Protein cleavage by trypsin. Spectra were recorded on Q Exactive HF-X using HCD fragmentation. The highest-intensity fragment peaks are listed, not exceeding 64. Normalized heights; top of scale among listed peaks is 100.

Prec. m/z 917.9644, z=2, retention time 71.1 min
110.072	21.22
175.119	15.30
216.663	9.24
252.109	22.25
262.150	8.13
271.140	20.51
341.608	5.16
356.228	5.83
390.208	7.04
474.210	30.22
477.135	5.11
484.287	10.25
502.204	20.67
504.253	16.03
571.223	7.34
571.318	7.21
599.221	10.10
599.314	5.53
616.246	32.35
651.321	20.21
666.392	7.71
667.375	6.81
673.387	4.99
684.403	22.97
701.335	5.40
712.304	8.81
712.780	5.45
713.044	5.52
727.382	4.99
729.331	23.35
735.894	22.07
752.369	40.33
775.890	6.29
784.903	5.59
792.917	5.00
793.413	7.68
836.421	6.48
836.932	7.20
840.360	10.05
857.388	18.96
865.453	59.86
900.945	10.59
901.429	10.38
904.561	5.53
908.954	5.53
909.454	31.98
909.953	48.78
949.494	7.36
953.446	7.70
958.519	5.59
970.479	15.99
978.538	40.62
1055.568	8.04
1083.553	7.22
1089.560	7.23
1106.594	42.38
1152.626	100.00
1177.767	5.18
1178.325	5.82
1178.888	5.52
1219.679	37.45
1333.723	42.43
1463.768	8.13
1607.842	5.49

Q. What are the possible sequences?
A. YSNHNLQILTFNQSR, 99%

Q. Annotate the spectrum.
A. 110.072: H immonium | 175.119: y1 | 252.109: int(NH) | 262.150: y2 | 390.208: y3 | 474.210: a4 | 502.204: b4 | 504.253: y4 | 599.221: b5-NH3 | 616.246: b5 | 651.321: y5 | 701.335: a6 | 712.304: b6-NH3 | 727.382: y12-NH3++ | 729.331: b6 | 735.894: y12++ | 752.369: y6 | 792.917: y13++ | 793.413: y13++ isotope | 840.360: b7-NH3 | 857.388: b7 | 865.453: y7 | 908.954: precursor-H2O++ | 909.454: precursor-NH3++ | 909.953: precursor-NH3++ isotope | 953.446: b8-NH3 | 970.479: b8 | 978.538: y8 | 1055.568: a9 | 1083.553: b9 | 1089.560: y9-NH3 | 1106.594: y9 | 1219.679: y10 | 1333.723: y11

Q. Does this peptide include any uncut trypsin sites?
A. None present.

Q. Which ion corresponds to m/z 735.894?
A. Ion y12++ is the peak at m/z 735.894: the last 12 residues (HNLQILTFNQSR), charge 2+.

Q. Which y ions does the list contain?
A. y1, y2, y3, y4, y5, y6, y7, y8, y9, y10, y11, y12 and y13.

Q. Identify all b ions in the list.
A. b4, b5, b6, b7, b8 and b9.